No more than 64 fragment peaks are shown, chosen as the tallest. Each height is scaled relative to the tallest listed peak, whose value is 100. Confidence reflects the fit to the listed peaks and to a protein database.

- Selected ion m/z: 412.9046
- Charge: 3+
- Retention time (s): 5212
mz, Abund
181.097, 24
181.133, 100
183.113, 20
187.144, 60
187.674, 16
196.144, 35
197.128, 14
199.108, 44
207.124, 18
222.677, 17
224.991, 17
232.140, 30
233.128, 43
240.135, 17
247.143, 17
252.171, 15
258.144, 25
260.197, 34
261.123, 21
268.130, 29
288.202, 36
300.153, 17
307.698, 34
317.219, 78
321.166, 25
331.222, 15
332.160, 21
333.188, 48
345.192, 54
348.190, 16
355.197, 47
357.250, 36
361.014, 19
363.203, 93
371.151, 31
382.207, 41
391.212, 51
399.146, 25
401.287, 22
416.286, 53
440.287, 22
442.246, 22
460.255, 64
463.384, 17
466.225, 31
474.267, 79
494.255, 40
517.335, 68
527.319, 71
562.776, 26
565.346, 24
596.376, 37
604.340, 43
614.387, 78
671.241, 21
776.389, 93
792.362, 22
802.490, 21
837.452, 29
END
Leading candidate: KYAPYPTVGLK
P(correct): 99%
Modifications: none
Chemical formula: C60H93N13O15
Monoisotopic mass: 1235.6914 Da
Intensity explained: 33%
Bond coverage: 7 of 10
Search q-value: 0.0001
Species: Chlorobaculum tepidum
Measured neutral mass: 1235.692 Da
Order not shown by the fragments: K1-A3, L10-K11
Ions assigned: 363.203: b3 | 317.219: y3 | 614.387: y6 | 517.335: y5 | 460.255: b4 | 345.192: b3-H2O | 416.286: y4 | 355.197: internal PTVG | 596.376: y6-H2O | 260.197: y2 | 307.698: y6(2+) | 258.144: internal TVG | 442.246: b4-H2O | 332.160: internal YAP | 240.135: internal TVG-H2O

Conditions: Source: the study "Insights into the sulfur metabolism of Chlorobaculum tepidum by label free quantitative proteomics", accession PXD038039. The sample derives from Chlorobaculum tepidum TLS. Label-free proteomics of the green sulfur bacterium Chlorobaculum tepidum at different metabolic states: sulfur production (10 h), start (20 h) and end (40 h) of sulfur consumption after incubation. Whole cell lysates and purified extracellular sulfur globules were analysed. Sample details: material: whole cell lysate; time: 40 hours post incubation. Digestion was done with trypsin. How were the ions fragmented? By HCD.